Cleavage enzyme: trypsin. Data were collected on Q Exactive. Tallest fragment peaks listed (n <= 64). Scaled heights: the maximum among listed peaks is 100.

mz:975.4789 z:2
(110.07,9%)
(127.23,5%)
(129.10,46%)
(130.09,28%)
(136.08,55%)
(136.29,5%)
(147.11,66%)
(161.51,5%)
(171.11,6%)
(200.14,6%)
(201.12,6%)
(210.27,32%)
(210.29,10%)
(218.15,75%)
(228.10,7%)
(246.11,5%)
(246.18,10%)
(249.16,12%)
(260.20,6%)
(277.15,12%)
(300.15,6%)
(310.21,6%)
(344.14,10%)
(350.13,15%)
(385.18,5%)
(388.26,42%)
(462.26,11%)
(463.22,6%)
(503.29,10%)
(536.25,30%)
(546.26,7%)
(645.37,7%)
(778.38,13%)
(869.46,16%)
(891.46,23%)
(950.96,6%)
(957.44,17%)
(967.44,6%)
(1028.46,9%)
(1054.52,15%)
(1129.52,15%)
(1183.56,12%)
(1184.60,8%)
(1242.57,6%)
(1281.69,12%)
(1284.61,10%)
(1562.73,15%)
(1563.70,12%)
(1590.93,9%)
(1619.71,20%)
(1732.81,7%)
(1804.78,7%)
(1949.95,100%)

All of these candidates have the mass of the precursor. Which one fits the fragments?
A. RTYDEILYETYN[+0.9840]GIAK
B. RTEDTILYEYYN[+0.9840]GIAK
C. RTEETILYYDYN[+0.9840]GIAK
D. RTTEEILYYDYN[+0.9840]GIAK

Pick A, RTYDEILYETYN[+0.9840]GIAK.

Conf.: 99%
Interpreted peaks:
- 129.10: y1-H2O
- 130.09: y1-NH3
- 136.08: Y immonium
- 147.11: y1
- 171.11: int. GI
- 201.12: y2-NH3
- 218.15: y2
- 249.16: int. LY-CO
- 277.15: int. LY
- 388.26: y4
- 503.29: y5
- 536.25: b4
- 778.38: b6
- 891.46: b7
- 1054.52: b8
- 1183.56: b9
- 1284.61: b10
- 1562.73: b12
- 1619.71: b13
- 1732.81: b14
- 1949.95: parent